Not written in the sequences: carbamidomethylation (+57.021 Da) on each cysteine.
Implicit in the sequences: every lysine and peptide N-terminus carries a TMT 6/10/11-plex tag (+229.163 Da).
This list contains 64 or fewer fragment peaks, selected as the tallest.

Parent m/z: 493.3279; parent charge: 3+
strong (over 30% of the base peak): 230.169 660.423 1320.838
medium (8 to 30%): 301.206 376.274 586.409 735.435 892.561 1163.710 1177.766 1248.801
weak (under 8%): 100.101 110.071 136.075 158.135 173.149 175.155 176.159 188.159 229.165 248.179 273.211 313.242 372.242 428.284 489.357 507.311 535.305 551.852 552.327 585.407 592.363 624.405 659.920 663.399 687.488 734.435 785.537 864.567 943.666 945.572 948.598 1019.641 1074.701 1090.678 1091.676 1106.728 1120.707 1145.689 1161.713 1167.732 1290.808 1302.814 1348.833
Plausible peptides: {"AAYKPIK": "99%"}
Mods: only the fixed ones | Calculated monoisotopic mass: 1476.9637 Da | Precursor error: -1.2 ppm | Matched intensity: 38% | Backbone bonds with an ion: 6 of 6 | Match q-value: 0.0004 | Neutral mass: 1476.962 Da | Order not fixed by the main ion series: none
Peak identities: 136.075 Y immonium; 230.169 cleaved tag; 273.211 a1; 301.206 b1; 372.242 b2; 376.274 y1; 489.357 y2; 507.311 a3; 535.305 b3; 551.852 b6++; 586.409 y3; 592.363 AYK internal; 864.567 a4; 892.561 b4; 943.666 y4; 1106.728 y5; 1177.766 y6

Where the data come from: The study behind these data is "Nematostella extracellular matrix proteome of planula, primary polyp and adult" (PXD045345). Source species: Nematostella vectensis. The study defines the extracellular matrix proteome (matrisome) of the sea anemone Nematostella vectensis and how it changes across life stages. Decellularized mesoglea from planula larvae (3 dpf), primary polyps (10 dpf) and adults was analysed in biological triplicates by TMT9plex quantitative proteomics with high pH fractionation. Sample details: material: decellularized mesoglea (extracellular matrix). Protease used: trypsin. Measurements were performed with Q Exactive as the instrument.